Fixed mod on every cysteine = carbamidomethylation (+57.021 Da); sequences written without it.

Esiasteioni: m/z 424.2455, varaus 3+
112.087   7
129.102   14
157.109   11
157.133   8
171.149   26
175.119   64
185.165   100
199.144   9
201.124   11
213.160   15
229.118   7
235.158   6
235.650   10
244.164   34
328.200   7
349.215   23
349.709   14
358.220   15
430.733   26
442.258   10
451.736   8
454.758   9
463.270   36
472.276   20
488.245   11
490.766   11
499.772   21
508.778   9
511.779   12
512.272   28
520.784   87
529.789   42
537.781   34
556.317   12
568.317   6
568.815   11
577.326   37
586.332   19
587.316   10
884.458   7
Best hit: VIDIDLDRRR, very strong
Elemental formula: C53H95N19O17
Mass error: -0.5 ppm
Explained intensity: 65%
Bonds covered: 6 of 9
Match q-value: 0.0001
Species: Frankia alni
Assignments:
185.17,a2
520.78,y8-H2O^2+
175.12,y1
529.79,y8^2+
577.33,y9-H2O^2+
463.27,y7-H2O^2+
244.16,y3^2+
349.22,y5-H2O^2+
472.28,y7^2+
586.33,y9^2+
358.22,y5^2+
213.16,b2
349.71,y5-NH3^2+
201.12,internal ID-CO
157.11,y1-H2O
235.65,y3-NH3^2+
112.09,imm R-NH3
229.12,internal ID

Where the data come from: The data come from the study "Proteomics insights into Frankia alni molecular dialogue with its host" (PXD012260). Sample origin: Frankia alni ACN14a. The protein sample was treated with trypsin for digestion. The instrument was Q Exactive.